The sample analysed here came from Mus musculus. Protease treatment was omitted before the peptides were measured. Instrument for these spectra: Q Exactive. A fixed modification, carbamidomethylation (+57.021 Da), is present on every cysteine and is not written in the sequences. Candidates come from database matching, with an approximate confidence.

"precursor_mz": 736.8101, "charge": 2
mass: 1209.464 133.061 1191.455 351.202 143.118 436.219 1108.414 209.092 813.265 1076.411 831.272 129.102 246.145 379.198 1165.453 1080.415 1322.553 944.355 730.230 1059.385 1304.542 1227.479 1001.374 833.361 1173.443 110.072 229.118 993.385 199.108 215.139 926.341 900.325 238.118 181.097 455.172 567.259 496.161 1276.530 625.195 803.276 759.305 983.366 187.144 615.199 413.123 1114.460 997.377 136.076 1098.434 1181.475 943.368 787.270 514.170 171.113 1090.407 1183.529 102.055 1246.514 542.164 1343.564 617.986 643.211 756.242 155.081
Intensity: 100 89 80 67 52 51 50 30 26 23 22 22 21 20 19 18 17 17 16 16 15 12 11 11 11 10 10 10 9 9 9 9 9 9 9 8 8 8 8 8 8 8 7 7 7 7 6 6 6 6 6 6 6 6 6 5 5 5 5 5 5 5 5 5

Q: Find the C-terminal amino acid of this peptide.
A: N = asparagine.

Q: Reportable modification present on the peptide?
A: No modification to report.

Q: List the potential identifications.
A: EPGLGMEHCDTLN (0.99)

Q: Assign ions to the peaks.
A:
133.061: y1
246.145: y2
759.305: y6
1076.411: y9
1246.514: y11
1343.564: y12
1227.479: b11
229.118: y2-NH3
1001.374: y8-H2O
1059.385: y9-NH3
209.092: b2-H2O
379.198: b4-H2O
436.219: b5-H2O
567.259: b6-H2O
833.361: b8-H2O
993.385: b9-H2O
1108.414: b10-H2O
1209.464: b11-H2O
1322.553: b12-H2O
102.055: a1
199.108: a2
143.118: GL-CO internal
155.081: PG internal
171.113: GL internal
187.144: TL-CO internal
215.139: TL internal
413.123: HCD internal
455.172: GMEH internal
514.170: HCDT internal
542.164: EHCD internal
110.072: immonium H

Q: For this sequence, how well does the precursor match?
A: Theoretical m/z = 736.8109, thus error = -1.0 ppm.

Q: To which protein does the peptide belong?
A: Calponin-1 (Cnn1, Q08091), residues 230 to 242.